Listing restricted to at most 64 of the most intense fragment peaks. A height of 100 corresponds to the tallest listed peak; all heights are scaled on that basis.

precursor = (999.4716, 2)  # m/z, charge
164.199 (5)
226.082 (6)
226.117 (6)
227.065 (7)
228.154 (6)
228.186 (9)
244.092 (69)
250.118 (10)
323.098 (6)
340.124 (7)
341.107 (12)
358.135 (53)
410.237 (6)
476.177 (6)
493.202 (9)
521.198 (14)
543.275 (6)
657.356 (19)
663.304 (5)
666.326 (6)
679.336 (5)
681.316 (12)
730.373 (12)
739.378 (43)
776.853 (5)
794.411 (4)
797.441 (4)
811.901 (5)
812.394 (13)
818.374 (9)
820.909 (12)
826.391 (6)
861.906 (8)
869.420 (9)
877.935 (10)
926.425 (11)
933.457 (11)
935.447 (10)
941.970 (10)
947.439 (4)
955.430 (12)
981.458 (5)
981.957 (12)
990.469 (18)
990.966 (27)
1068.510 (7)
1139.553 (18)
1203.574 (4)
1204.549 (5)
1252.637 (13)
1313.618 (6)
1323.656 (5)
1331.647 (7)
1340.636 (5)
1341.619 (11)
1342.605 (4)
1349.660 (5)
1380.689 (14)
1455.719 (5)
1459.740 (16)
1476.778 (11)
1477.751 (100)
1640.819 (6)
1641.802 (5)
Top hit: not identified

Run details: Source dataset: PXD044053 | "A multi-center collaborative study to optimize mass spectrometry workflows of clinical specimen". This sample is of Homo sapiens origin. Peptides were produced with trypsin as the protease. Peptides were fragmented with HCD.